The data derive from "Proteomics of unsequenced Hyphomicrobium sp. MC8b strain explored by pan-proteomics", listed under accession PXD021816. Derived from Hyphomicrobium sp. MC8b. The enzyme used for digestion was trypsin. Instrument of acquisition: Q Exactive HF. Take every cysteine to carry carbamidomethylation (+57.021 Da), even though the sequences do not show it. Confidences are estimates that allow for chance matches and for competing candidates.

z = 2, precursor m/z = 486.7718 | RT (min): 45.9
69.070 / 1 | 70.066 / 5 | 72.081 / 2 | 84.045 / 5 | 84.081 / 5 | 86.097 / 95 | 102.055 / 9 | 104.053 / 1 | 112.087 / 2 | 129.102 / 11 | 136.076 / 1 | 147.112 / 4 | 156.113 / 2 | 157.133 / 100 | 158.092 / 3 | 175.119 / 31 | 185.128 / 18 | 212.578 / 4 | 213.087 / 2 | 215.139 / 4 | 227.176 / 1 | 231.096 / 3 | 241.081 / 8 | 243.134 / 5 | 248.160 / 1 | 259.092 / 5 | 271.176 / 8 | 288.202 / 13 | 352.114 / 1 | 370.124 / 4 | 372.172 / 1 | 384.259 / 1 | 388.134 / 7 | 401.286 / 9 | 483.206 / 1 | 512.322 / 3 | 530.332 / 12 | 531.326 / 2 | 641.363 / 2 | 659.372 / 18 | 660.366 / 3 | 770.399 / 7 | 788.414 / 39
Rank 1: AIEEEILR (confidence 99%)
Calculated mass: 971.5288 Da; Mass error: +0.3 ppm; Share of listed intensity explained: 90%; Bond coverage: 6 of 7; Measured neutral mass: 971.529 Da; Stretches of unproven order: A1-I2
Fragment annotation: {"175.119": "y1", "288.202": "y2", "401.286": "y3", "530.332": "y4", "659.372": "y5", "788.414": "y6", "185.128": "b2", "158.092": "y1-NH3", "271.176": "y2-NH3", "384.259": "y3-NH3", "512.322": "y4-H2O", "641.363": "y5-H2O", "770.399": "y6-H2O", "157.133": "a2", "215.139": "internal-IE-CO", "227.176": "internal-IL", "231.096": "internal-EE-CO", "241.081": "internal-EE-H2O", "243.134": "internal-IE", "259.092": "internal-EE", "370.124": "internal-EEE-H2O", "388.134": "internal-EEE", "84.045": "Imm-E-H2O", "86.097": "Imm-L/I", "102.055": "Imm-E", "112.087": "Imm-R-NH3"}